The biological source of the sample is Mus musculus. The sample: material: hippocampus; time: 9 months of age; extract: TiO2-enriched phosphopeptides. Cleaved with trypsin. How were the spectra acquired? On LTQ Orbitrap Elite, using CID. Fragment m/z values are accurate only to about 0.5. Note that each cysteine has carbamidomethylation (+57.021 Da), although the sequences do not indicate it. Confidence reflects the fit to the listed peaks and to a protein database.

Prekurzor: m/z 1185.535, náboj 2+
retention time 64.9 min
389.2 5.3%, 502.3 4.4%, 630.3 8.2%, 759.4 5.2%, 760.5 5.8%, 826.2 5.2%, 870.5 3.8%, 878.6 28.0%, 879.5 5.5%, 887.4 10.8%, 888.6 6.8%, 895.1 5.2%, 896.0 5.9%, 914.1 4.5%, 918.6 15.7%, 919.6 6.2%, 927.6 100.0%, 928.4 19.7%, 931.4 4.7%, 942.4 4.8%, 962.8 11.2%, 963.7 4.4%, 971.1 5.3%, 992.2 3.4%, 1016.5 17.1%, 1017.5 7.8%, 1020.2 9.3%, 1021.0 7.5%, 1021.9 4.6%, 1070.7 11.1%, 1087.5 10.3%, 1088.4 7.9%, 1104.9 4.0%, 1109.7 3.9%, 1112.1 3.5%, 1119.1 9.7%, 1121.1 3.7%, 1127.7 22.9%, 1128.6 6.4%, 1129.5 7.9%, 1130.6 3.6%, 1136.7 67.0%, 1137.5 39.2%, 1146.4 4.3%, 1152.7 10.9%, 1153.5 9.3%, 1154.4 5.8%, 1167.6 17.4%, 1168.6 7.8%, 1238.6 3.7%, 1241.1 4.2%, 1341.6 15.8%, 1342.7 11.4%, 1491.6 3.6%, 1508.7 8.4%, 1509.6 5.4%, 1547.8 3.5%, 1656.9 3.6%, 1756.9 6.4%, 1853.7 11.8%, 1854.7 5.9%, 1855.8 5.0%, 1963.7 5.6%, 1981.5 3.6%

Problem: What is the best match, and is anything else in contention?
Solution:
#1 ETTGGAPTM(+15.99)S(+79.97)PDLEQEQLTIR (prob. 98%)

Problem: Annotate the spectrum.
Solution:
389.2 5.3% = y3, 502.3 4.4% = y4, 630.3 8.2% = y5, 759.4 5.2% = y6, 760.5 5.8% = none, 826.2 5.2% = none, 870.5 3.8% = none, 878.6 28.0% = y15-H3PO4(2+) or y14(2+), 879.5 5.5% = none, 887.4 10.8% = y7, 888.6 6.8% = y7 iso1, 895.1 5.2% = none, 896.0 5.9% = none, 914.1 4.5% = y16-H3PO4(2+), 918.6 15.7% = none, 919.6 6.2% = none, 927.6 100.0% = y15(2+), 928.4 19.7% = none, 931.4 4.7% = b10-H3PO4, 942.4 4.8% = y17-H3PO4(2+), 962.8 11.2% = y16(2+), 963.7 4.4% = none, 971.1 5.3% = y18-H3PO4(2+), 992.2 3.4% = none, 1016.5 17.1% = y8, 1017.5 7.8% = y8 iso1, 1020.2 9.3% = y18(2+), 1021.0 7.5% = none, 1021.9 4.6% = none, 1070.7 11.1% = y19(2+), 1087.5 10.3% = none, 1088.4 7.9% = none, 1104.9 4.0% = none, 1109.7 3.9% = none, 1112.1 3.5% = none, 1119.1 9.7% = none, 1121.1 3.7% = y20(2+), 1127.7 22.9% = none, 1128.6 6.4% = none, 1129.5 7.9% = y9, 1130.6 3.6% = y9 iso1, 1136.7 67.0% = parent-H3PO4(2+), 1137.5 39.2% = none, 1146.4 4.3% = none, 1152.7 10.9% = none, 1153.5 9.3% = none, 1154.4 5.8% = none, 1167.6 17.4% = none, 1168.6 7.8% = none, 1238.6 3.7% = none, 1241.1 4.2% = none, 1341.6 15.8% = y11, 1342.7 11.4% = y11 iso1, 1491.6 3.6% = y12-NH3, 1508.7 8.4% = y12, 1509.6 5.4% = y12 iso1, 1547.8 3.5% = none, 1656.9 3.6% = none, 1756.9 6.4% = none, 1853.7 11.8% = y15, 1854.7 5.9% = y15 iso1, 1855.8 5.0% = none, 1963.7 5.6% = b18-H2O, 1981.5 3.6% = none

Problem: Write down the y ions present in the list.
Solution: y3, y4, y5, y6, y7, y8, y9, y11, y12, y15, y16, y18, y19 and y20.